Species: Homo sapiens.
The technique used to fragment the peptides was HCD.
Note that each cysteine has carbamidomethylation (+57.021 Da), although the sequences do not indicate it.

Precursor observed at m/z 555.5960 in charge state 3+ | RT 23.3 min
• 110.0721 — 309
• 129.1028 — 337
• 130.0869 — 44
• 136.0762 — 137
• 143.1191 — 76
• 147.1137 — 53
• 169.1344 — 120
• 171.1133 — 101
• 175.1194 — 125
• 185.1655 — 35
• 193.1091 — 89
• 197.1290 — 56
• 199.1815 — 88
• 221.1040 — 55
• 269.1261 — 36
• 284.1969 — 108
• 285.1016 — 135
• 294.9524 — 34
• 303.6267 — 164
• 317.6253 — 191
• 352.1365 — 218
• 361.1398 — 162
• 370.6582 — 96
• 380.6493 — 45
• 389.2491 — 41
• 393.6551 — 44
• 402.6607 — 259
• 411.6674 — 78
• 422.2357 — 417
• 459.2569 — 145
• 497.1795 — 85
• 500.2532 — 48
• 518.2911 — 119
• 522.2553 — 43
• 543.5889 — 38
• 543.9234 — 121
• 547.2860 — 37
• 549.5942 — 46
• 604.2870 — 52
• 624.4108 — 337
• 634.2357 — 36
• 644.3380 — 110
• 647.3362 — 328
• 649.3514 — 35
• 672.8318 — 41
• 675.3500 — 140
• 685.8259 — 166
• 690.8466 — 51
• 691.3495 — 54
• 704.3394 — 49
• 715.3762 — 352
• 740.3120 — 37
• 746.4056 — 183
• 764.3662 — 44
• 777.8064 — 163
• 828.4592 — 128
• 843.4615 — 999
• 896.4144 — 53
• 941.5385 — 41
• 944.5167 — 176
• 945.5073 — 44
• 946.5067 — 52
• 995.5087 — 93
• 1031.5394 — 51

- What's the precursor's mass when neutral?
  By the relation M = (m/z − 1.00728) × 3, M is 1663.766 Da.

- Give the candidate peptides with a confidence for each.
  HM[Oxidation]PDHSTPVEETLR (0.99)

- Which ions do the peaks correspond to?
  110.0721 imm(H), 169.1344 PV-CO internal, 175.1194 y1, 197.1290 PV internal, 221.1040 b2-CH4SO, 285.1016 b2, 317.6253 b5²⁺, 352.1365 b6-H2O²⁺, 361.1398 b6²⁺, 389.2491 y3, 402.6607 b7-H2O²⁺, 411.6674 b7²⁺, 422.2357 y7²⁺, 497.1795 b4, 518.2911 y4, 549.5942 prec-H2O³⁺, 634.2357 b5, 647.3362 y5, 690.8466 y12²⁺, 691.3495 y12²⁺+i, 746.4056 y6, 764.3662 y13²⁺, 843.4615 y7, 944.5167 y8, 1031.5394 y9

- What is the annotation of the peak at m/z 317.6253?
  You are looking at b5²⁺ at m/z 317.6253, which corresponds to the first 5 residues (HMPDH), charge 2+.

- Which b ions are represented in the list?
  b2, b4, b5, b6 and b7.

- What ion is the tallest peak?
  The peak at m/z 843.4615 is the ion y7, which here means the last 7 residues (PVEETLR), charge 1+.

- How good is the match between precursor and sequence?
  The calculated m/z equals 555.5947; accordingly, the error equals +2.3 ppm.